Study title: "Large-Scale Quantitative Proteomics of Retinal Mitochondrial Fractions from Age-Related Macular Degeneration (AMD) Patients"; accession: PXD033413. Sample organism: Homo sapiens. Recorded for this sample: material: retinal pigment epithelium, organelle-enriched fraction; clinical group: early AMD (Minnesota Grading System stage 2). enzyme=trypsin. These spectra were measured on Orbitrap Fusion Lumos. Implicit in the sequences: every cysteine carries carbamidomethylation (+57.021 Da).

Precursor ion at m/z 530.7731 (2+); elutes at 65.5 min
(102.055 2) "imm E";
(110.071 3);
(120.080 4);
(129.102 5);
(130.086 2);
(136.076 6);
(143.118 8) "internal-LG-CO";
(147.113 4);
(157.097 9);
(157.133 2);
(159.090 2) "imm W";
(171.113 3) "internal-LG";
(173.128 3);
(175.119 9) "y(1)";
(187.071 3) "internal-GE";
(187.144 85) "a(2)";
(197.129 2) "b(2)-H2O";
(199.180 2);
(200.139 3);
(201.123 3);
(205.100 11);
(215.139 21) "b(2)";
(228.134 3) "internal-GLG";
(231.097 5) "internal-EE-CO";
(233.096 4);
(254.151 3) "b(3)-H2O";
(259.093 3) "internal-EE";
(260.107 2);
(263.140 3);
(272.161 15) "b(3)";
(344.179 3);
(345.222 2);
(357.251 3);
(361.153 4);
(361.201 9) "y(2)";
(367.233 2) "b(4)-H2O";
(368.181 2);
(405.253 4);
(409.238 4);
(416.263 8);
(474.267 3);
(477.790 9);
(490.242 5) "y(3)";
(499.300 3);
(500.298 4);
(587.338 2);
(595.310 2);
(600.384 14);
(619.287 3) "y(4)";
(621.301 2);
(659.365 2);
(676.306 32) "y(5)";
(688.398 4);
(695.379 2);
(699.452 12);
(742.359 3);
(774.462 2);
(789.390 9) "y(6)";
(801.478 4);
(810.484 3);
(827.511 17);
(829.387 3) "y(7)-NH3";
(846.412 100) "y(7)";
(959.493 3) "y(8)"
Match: TLGLGEEWR (confidence 99%)
PTMs: none | Molecular formula: C47H73N13O15 | Precursor error: -3.1 ppm | Explained intensity: 64% | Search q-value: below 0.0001 | Protein: Multifunctional procollagen lysine hydroxylase and glycosyltransferase LH3 (PLOD3, O60568) | Position in protein: 68-76 | Taxon: Homo sapiens | Stretches of unproven order: none